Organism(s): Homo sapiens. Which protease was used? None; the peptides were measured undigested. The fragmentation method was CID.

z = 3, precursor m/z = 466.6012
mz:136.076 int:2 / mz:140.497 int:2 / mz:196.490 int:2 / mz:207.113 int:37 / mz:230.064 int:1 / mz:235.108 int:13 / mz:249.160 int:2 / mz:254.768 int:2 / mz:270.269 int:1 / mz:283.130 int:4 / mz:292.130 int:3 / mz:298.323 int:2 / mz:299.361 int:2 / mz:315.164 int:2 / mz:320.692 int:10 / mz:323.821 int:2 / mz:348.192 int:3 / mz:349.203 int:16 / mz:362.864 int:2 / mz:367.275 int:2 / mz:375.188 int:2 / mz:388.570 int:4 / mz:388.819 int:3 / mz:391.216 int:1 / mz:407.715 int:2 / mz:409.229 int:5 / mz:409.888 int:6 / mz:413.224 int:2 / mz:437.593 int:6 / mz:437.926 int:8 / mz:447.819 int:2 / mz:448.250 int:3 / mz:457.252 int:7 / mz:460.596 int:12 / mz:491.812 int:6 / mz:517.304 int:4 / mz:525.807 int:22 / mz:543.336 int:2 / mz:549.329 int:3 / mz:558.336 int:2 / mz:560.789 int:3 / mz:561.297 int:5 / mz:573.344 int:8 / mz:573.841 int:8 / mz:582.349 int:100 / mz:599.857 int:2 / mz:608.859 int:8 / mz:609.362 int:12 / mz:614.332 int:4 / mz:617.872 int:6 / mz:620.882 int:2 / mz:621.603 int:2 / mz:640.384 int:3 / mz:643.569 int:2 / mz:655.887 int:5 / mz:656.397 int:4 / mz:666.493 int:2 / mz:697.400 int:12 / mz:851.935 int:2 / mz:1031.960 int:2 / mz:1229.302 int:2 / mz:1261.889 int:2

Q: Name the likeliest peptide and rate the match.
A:
1. SFLIKRNKQTY, confident, 99%

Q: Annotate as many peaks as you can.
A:
136.076 Y immonium
207.113 a2
235.108 b2
283.130 y2
348.192 b3
388.570 y9+++
437.593 y10+++
437.926 y10+++ isotope
460.596 p-H2O+++
525.807 y8++
549.329 b9-H2O++
558.336 b9++
573.344 y9-H2O++
573.841 y9-NH3++
582.349 y9++
599.857 b10-H2O++
608.859 b10++
609.362 b10++ isotope
655.887 y10++